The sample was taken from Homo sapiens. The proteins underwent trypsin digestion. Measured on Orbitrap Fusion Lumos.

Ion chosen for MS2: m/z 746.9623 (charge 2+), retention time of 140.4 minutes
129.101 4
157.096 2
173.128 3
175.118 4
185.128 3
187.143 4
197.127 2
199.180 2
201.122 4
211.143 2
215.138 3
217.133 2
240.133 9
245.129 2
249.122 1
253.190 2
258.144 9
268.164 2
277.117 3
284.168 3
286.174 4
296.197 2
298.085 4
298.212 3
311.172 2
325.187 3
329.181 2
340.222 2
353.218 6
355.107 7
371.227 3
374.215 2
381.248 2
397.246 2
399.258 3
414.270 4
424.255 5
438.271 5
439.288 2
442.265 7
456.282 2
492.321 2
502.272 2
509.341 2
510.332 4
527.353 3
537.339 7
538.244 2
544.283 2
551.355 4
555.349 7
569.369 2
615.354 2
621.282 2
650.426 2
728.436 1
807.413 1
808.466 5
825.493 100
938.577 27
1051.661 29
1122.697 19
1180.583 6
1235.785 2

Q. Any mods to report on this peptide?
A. No reportable modification.

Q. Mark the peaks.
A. 129.101 (a(2)) | 157.096 (b(2)) | 173.128 (internal VT-CO) | 175.118 (y(1)) | 185.128 (internal LA) | 187.143 (internal TL-CO) | 197.127 (internal TL-H2O) | 201.122 (internal VT) | 211.143 (internal LP) | 215.138 (internal TL) | 240.133 (b(3)-H2O) | 258.144 (b(3)) | 268.164 (internal TLA-H2O) | 286.174 (internal TLA) | 298.212 (internal LAL) | 353.218 (b(4)-H2O) | 371.227 (b(4)) | 374.215 (y(3)) | 399.258 (internal TLAL) | 414.270 (a(5)) | 424.255 (b(5)-H2O) | 442.265 (b(5)) | 502.272 (y(4)) | 527.353 (a(6)) | 537.339 (b(6)-H2O) | 555.349 (b(6)) | 615.354 (y(5)) | 650.426 (b(7)-H2O) | 728.436 (y(6)) | 808.466 (y(7)-NH3) | 825.493 (y(7)) | 938.577 (y(8)) | 1051.661 (y(9)) | 1122.697 (y(10)) | 1235.785 (y(11))

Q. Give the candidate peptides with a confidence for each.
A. GVTLALLPLLQQAR (near certain)

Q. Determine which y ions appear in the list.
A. y1, y3, y4, y5, y6, y7, y8, y9, y10 and y11.

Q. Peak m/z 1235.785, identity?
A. The peak at m/z 1235.785 is y(11): the last 11 residues (LALLPLLQQAR), charge 1+.

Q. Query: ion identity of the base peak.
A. The identity of the m/z 825.493 peak is y(7): the last 7 residues (PLLQQAR), charge 1+.